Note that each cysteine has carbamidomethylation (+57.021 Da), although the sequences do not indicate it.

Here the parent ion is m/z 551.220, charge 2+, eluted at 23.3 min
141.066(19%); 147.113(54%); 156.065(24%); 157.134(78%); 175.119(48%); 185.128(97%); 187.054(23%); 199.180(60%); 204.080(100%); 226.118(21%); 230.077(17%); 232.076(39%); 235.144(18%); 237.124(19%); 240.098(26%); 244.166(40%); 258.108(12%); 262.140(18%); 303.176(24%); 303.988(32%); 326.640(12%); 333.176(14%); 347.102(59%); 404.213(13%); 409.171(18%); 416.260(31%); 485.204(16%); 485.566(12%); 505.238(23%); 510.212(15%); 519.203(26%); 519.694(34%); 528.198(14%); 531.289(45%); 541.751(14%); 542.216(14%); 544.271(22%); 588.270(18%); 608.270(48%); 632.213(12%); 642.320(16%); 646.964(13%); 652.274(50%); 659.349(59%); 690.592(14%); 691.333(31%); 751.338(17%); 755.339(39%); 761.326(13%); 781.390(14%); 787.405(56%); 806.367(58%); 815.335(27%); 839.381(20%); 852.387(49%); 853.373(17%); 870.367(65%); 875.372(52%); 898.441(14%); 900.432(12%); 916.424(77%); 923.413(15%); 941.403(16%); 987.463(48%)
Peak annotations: 147.113: y1 +K, 262.140: y2 +D, 333.176: y3 +A, 404.213: y4 +A, 608.270: y6 +GM[+15.9949], 755.339: y7 +F, 870.367: y8 +D, 941.403: y9 +A, 232.076: b2 +CA, 347.102: b3 +D, 544.271: y6-CH4SO, 806.367: y8-CH4SO, 204.080: a2, 542.216: parent-H2O 2+, 258.108: int(AAD)
Possible sequences: {"CADFGM[+15.9949]AADK": "very strong, 99%"}
Modifications: oxidation on M6
Molecular formula: C44H68N12O17S2
Monoisotopic mass: 1100.4267 Da
Share of listed intensity explained: 28%
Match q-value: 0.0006
From protein: Propionyl-CoA carboxylase beta chain, mitochondrial (PCCB, Q2TBR0)
Location: 90-99
Taxon: Bos taurus
Residues whose order the peaks leave open: G5-M6

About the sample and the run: This sample is of Bos taurus origin. Recorded for this sample: material: testes parenchyma. The enzyme used for digestion was trypsin. Instrument and fragmentation method: Q Exactive, HCD.